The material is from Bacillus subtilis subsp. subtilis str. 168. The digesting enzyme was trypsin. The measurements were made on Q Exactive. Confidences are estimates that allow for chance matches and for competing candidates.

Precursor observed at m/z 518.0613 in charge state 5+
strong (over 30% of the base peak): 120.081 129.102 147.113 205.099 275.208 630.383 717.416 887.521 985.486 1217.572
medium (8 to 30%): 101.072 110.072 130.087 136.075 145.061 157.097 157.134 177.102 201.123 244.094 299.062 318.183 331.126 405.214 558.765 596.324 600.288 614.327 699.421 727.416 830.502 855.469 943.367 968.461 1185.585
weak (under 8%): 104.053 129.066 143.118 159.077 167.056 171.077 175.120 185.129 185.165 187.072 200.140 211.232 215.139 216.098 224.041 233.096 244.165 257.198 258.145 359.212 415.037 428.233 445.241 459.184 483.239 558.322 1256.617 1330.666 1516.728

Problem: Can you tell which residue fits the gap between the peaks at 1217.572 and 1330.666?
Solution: Difference 113.094, in line with leucine or isoleucine (L/I) (residue mass 113.084).

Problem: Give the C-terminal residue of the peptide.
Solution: Lysine (K)

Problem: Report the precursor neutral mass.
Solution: That works out to 2585.270 Da: (m/z − 1.00728) × 5.

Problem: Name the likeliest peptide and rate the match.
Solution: IYHSLIQSGADAITMGNHTWDKK - confident

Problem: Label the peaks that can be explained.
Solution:
101.072 immonium Q
104.053 immonium M
110.072 immonium H
129.102 y1-H2O
130.087 y1-NH3
136.075 immonium Y
147.113 y1
216.098 internal SGA
244.094 internal GAD
257.198 y2-H2O
275.208 y2
331.126 internal SGAD
428.233 b7^2
483.239 b4-H2O
558.765 y9^2
596.324 b5-H2O
600.288 y10-H2O^2
614.327 b5
699.421 a6
727.416 b6
855.469 b7
968.461 y8-NH3
985.486 y8
1185.585 b11
1217.572 y10
1256.617 b12
1330.666 y11
1516.728 y13

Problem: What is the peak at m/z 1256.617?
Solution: The m/z 1256.617 peak is b12, meaning the first 12 residues (IYHSLIQSGADA), charge 1+.